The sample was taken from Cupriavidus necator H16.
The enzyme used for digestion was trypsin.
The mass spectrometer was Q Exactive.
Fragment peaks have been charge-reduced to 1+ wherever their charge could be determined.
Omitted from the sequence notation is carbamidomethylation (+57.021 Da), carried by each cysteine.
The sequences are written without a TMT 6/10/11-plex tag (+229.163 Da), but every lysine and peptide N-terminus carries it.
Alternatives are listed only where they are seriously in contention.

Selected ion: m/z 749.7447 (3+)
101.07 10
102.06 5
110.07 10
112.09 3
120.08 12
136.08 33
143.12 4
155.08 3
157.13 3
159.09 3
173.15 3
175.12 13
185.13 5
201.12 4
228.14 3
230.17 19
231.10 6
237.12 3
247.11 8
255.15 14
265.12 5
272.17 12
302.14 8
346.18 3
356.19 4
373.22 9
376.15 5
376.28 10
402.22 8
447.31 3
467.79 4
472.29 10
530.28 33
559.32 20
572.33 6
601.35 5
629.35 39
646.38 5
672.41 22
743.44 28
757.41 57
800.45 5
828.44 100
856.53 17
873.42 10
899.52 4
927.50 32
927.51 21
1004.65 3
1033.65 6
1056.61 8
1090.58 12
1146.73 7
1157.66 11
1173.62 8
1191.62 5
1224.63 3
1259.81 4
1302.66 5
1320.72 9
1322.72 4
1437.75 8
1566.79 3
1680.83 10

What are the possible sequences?
- GDQVQAVYTEALAISVTPR, 99%

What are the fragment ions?
828.44 (b6), 757.41 (b5), 629.35 (b4), 530.28 (b3), 136.08 (immonium Y), 743.44 (y7), 672.41 (y6), 927.51 (b7), 559.32 (y5), 230.17 (intact tag), 856.53 (y8), 255.15 (y2-NH3), 175.12 (y1), 272.17 (y2), 1090.58 (b8), 1157.66 (y11), 472.29 (y4), 101.07 (immonium Q), 1320.72 (y12), 373.22 (y3), 1056.61 (y10), 402.22 (b2), 247.11 (YT-H2O internal), 302.14 (TEA internal), 1173.62 (b9-H2O), 231.10 (TE internal), 265.12 (YT internal), 601.35 (a4), 1302.66 (b10-H2O), 800.45 (a6), 1191.62 (b9), 102.06 (immonium E), 185.13 (AL internal), 356.19 (y3-NH3), 201.12 (IS internal), 899.52 (a7), 157.13 (AL-CO internal), 112.09 (immonium R-NH3), 228.14 (y4-NH3++), 237.12 (YT-CO internal)